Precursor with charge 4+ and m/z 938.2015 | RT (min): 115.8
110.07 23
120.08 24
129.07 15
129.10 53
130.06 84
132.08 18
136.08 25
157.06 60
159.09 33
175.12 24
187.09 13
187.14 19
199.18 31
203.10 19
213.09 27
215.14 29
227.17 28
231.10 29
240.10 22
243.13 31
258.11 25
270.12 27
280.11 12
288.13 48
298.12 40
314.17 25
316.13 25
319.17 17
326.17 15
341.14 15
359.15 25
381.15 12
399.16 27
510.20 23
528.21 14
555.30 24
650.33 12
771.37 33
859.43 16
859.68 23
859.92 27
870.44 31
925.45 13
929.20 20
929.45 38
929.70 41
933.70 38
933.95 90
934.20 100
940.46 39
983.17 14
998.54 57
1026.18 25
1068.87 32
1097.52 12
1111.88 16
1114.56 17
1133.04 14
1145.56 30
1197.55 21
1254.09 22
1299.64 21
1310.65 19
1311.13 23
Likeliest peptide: EWTEQETLLLLEALEMYKDDWN[Deamidated]KVSEHVGSR
Estimated confidence: near certain, 98%
Other candidates: none in contention
Modifications: deamidation on N22
Formula: C166H253N41O56S
Bonds covered: 17 of 30
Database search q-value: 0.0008
Neutral mass: 3748.777 Da
Order not fixed by the main ion series: E1-W2, T7-L9, L14-D20, W21-N22, S25-E26, H27-V28, G29-S30
Ion assignments:
110.07 23 H immonium
120.08 24 ?
129.07 15 ?
129.10 53 ?
130.06 84 ?
132.08 18 ?
136.08 25 Y immonium
157.06 60 ?
159.09 33 W immonium
175.12 24 y1+
187.09 13 ?
187.14 19 TL-CO internal
199.18 31 LL-CO internal
203.10 19 TE-CO internal
213.09 27 TE-H2O internal
215.14 29 TL internal
227.17 28 LL internal
231.10 29 TE internal
240.10 22 EQ-H2O internal
243.13 31 LE internal
258.11 25 EQ internal
270.12 27 ?
280.11 12 ?
288.13 48 a2+
298.12 40 b2-H2O+
314.17 25 LEA internal
316.13 25 b2+
319.17 17 y3+
326.17 15 ?
341.14 15 TEQ-H2O internal
359.15 25 TEQ internal
381.15 12 ?
399.16 27 b3-H2O+
510.20 23 ?
528.21 14 b4-H2O+
555.30 24 y5+
650.33 12 y11++
771.37 33 y7+
859.43 16 y29++++
859.68 23 y29++++ 13C
859.92 27 y29++++ 13C2
870.44 31 y8+
925.45 13 ?
929.20 20 ?
929.45 38 ?
929.70 41 ?
933.70 38 precursor-H2O++++
933.95 90 precursor-NH3++++
934.20 100 precursor-NH3++++ 13C
940.46 39 ?
983.17 14 y25+++
998.54 57 y9+
1026.18 25 y26+++
1068.87 32 y27+++
1097.52 12 y18++
1111.88 16 y28+++
1114.56 17 ?
1133.04 14 y19++
1145.56 30 y29+++
1197.55 21 y20++
1254.09 22 y21++
1299.64 21 y11+
1310.65 19 y22++
1311.13 23 ?

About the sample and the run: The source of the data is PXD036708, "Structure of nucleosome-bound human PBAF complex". Organism: Homo sapiens. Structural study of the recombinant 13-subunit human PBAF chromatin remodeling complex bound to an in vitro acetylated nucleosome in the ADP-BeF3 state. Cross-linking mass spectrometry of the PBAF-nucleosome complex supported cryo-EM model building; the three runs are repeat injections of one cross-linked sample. Sample details: strain: Expi293F; material: purified recombinant PBAF complex bound to acetylated nucleosome; treatment: DSS cross-linking with ADP-BeF3. Enzyme: trypsin. How were the spectra acquired? On Q Exactive, using HCD.